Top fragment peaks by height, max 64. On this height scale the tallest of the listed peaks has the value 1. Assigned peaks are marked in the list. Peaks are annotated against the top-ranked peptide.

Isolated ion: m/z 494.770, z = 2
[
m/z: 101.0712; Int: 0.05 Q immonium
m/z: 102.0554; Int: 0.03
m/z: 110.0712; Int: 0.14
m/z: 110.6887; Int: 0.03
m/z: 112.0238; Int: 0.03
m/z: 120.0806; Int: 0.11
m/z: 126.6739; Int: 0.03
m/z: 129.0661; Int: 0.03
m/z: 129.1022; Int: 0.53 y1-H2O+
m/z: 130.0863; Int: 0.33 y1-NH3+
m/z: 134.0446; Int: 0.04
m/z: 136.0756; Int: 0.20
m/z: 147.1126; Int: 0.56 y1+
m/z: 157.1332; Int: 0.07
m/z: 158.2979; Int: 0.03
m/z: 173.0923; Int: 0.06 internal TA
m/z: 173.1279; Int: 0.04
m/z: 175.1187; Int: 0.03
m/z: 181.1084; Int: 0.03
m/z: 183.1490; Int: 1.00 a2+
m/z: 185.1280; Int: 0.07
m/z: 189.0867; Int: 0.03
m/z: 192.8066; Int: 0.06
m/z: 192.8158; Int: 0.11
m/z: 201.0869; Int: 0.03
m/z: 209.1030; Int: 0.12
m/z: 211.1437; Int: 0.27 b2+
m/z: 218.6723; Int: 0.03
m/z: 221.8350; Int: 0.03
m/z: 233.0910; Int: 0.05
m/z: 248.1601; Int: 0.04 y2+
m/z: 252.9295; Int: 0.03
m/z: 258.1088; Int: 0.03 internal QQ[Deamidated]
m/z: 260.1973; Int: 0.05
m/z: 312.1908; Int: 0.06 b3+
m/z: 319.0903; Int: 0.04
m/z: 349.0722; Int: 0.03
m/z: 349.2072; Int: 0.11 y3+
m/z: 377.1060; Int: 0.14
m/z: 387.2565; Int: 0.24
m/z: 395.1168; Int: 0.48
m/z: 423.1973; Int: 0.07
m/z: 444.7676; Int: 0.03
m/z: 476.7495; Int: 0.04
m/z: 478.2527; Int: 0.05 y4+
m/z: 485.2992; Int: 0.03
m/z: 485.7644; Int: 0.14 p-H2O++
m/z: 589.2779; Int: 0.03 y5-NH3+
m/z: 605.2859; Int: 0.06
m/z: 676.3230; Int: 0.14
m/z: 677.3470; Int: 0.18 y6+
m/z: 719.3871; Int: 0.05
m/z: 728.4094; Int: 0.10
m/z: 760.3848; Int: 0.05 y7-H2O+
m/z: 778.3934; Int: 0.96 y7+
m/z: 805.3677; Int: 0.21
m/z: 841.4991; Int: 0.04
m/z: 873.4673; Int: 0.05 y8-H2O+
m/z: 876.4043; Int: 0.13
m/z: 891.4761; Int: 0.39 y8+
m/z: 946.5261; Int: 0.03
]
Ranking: {"PLTAQQ[Deamidated]TTK": "almost certain"}
Modifications: deamidation on Q6
Calculated monoisotopic mass: 987.5237 Da
Bond coverage: 7 of 8
Protein's organism: Homo sapiens
Order not shown by the fragments: A4-Q5

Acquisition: The sample is from Homo sapiens. Digestion enzyme: trypsin. Fragmentation was done with HCD.